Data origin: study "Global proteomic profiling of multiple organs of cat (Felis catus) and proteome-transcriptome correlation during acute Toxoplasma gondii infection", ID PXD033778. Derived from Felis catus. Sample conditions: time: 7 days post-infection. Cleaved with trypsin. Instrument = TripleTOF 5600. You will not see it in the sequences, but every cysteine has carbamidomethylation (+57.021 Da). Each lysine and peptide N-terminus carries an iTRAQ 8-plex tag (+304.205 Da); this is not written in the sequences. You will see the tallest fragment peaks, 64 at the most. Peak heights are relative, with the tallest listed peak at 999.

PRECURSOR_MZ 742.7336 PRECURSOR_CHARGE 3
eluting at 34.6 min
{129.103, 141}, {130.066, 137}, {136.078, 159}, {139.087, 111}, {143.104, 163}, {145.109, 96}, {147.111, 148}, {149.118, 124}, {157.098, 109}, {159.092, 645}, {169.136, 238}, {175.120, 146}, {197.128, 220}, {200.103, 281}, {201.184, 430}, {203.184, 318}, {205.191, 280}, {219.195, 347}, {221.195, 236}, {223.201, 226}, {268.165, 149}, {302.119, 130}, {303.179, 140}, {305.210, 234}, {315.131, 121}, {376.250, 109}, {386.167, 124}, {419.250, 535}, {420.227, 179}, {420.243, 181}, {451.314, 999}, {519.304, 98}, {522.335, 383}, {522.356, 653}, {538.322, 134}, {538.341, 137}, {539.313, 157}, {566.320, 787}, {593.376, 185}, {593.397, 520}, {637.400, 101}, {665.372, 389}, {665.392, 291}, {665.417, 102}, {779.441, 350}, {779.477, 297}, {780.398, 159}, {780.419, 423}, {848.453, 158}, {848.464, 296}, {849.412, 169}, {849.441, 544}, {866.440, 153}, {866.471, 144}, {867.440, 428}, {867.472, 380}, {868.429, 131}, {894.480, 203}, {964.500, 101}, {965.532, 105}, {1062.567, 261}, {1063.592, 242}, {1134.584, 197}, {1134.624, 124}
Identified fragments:
y1: 451.314
y2: 522.356
y3: 593.397
y4: 779.477
y6: 965.532
b1: 419.250
b2: 566.320
b3: 665.392
b4: 779.441
b5: 866.471
b5-H2O: 848.453
b5-NH3: 849.441
a2: 538.322
a3: 637.400
internal PVA: 268.165
internal QAD: 315.131
internal AQAD: 386.167
Imm-W: 159.092
whole tag: 305.210
Call: NFVNSPVAQADWAAK (99%)
Monoisotopic mass: 2225.2054 Da
Matched intensity: 42%
Species: Felis catus
Residues whose order the peaks leave open: P6-Q9, A10-D11